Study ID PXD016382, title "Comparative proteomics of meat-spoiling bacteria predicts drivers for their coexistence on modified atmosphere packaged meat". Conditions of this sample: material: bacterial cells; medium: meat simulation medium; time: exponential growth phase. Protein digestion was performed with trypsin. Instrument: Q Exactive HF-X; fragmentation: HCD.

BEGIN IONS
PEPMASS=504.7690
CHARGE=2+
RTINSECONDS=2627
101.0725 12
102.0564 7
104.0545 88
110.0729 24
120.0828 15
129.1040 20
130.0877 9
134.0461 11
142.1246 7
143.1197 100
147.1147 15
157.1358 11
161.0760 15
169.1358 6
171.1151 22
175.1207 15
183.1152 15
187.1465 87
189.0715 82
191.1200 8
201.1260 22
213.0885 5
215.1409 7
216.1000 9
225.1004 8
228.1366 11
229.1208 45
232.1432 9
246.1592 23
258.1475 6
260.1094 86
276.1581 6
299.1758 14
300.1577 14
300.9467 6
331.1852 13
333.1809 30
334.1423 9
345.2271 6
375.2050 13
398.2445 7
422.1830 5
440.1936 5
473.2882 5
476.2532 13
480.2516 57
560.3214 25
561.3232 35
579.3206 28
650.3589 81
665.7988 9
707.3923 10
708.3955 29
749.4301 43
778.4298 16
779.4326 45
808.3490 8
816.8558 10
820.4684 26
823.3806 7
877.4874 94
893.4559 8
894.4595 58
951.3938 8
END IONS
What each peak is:
102.0564	imm E
104.0545	imm M
120.0828	imm F
129.1040	y1-H2O
130.0877	y1-NH3
143.1197	internal-AV-CO
147.1147	y1
161.0760	a2
171.1151	internal-AV
189.0715	b2
228.1366	internal-GAV
258.1475	y2-H2O
260.1094	b3
276.1581	y2
299.1758	internal-GAVA
333.1809	y3
334.1423	internal-FGE
375.2050	internal-AVFG
480.2516	y4
579.3206	y5
650.3589	y6
749.4301	y7
820.4684	y8
877.4874	y9
ID: MGAVAVFGEK
Conf.: 99%
Mods: none
Molecular formula: C45H73N11O13S
Error: +12.3 ppm
Matched intensity: 57%
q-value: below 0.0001
Observed mass: 1007.523 Da
Order not shown by the fragments: none
Apparently also in the isolation window: IDAFSQIGR [z=2] - y1 175.1207, b2 229.1208, y2 232.1432, b3 300.1577, y3 345.2271, y4 473.2882, y5 560.3214, y6 707.3923, y7 778.4298, y8 893.4559